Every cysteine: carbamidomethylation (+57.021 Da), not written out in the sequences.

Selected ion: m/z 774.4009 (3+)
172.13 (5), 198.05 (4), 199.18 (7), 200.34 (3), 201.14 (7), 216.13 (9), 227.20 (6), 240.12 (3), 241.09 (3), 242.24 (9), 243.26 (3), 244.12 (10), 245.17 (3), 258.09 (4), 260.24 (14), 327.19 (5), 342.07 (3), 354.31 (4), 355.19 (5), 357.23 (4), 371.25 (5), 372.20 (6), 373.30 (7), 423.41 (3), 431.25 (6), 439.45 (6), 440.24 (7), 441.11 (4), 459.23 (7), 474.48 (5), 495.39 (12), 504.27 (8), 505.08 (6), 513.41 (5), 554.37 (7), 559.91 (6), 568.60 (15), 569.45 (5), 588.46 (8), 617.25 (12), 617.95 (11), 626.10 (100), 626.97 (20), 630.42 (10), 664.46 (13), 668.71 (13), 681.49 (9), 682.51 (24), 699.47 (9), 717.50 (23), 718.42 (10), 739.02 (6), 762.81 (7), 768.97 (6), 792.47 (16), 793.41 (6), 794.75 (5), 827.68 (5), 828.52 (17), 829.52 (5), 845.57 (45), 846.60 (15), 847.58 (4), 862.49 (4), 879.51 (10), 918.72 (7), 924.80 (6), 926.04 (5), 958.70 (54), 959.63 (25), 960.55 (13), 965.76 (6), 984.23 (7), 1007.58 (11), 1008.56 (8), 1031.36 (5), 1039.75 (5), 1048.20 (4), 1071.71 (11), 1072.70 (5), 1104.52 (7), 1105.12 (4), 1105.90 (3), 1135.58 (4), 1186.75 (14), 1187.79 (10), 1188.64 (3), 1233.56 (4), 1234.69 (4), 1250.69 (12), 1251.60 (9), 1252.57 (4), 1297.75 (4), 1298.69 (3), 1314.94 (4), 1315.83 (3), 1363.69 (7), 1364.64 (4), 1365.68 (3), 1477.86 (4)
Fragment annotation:
b11++ 626.10
y8 958.70
y7 845.57
y8 isotope 959.63
b12++ 682.51
y6 717.50
y7-NH3 828.52
b7 792.47
y7 isotope 846.60
b10++ 568.60
y10 1186.75
y2 260.24
b6 664.46
b11 1250.69
b9 1007.58
y9 1071.71
y6 isotope 718.42
b8 879.51
y10 isotope 1187.79
y2-H2O 242.24
b11 isotope 1251.60
y6-H2O or y18+++ 699.47
b9 isotope 1008.56
y5 588.46
b12 1363.69
b13++ 739.02
b7 isotope 793.41
y4 474.48
y9 isotope 1072.70
y11 1314.94
b8-NH3 862.49
b12 isotope 1364.64
b10 1135.58
y11-NH3 1297.75
y11-NH3 isotope 1298.69
y11 isotope 1315.83
Best hit: KPFGHN(-nh3)QSQQDILQENTILK (uncertain, 40%) or KPFGHNQ(-nh3)SQQDILQENTILK (outside chance, 25%)

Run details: Derived from Homo sapiens. The proteins were cleaved with trypsin. Spectra from Orbitrap Fusion Lumos. The fragment scans are low resolution (about ±0.5 m/z).